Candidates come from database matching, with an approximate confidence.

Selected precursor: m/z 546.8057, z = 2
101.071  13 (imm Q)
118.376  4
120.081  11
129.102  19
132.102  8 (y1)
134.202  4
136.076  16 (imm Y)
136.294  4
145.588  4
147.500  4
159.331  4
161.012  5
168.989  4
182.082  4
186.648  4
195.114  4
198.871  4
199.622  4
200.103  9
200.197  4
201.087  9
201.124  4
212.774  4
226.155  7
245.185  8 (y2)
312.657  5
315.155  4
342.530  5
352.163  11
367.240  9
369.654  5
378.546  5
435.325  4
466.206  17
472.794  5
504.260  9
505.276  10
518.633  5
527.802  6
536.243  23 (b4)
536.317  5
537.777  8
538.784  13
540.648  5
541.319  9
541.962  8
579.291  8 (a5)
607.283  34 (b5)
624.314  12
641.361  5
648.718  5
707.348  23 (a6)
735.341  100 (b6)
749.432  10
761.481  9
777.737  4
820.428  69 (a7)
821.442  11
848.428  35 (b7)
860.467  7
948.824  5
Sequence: TRYDAQLIL
P(correct): 0.98
Mods: none; Formula: C49H81N13O15; Calculated mass: 1091.5975 Da; Precursor error: -0.6 ppm; Bonds covered: 5 of 8; Source protein: Histone-lysine N-methyltransferase KMT5B (KMT5B, Q4FZB7); Organism: Homo sapiens; Observed mass: 1091.597 Da; Order taken from the database: T1-D4

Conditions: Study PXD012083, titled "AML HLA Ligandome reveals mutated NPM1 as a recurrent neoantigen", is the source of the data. Species: Homo sapiens. Sample details: material: peripheral blood mononuclear cells; clinical group: acute myeloid leukemia; extract: HLA-bound peptides (immunoprecipitation). Protease treatment was omitted before the peptides were measured. Ions fragmented via HCD.